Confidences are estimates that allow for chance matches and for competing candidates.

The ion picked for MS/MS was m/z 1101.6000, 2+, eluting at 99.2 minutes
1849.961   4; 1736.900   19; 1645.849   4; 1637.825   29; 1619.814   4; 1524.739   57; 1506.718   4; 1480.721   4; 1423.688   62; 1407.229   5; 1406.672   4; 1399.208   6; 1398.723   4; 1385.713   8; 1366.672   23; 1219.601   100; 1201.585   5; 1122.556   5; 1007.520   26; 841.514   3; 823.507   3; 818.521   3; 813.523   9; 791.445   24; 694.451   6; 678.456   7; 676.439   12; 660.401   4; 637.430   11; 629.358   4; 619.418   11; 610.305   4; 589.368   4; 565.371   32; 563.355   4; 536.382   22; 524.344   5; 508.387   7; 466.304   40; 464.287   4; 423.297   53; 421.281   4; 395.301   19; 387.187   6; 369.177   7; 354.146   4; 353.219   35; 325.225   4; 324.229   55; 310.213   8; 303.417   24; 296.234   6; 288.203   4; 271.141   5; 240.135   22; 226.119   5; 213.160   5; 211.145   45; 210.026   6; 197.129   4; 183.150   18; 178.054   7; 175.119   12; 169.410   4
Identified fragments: 175.12 y1; 288.20 y2; 589.37 y5; 660.40 y6; 791.45 y7; 1007.52 y9; 1122.56 y10; 1219.60 y11; 610.31 y11^2+; 1366.67 y12; 1423.69 y13; 1524.74 y14; 1637.83 y15; 1736.90 y16; 1849.96 y17; 240.14 b2; 353.22 b3; 466.30 b4; 565.37 b5; 678.46 b6; 1201.59 y11-18; 1406.67 y13-17; 1506.72 y14-18; 1619.81 y15-18; 818.52 b8-18; 325.23 a3; 183.15 int(PL-28); 211.15 int(PL); 213.16 int(IV); 324.23 int(PLI); 423.30 int(PLIV); 536.38 int(PLIVL); 637.43 int(PLIVLT)
Peptide: (carb)-VPLIVLTGFPDTDMATSLLR
Assignment confidence: 0.85
Runners-up: -
Elemental formula: C99H164N24O30S
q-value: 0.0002
From protein: Putative Response regulator, CheY-like (NITINOP_1548, A0A0S4KVV2)
Position in protein: 93-112
Species: Candidatus Nitrospira

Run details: organism=Candidatus Nitrospira inopinata. Enzymatic digestion was performed using trypsin. The instrument was Q Exactive HF, and the fragmentation method was HCD.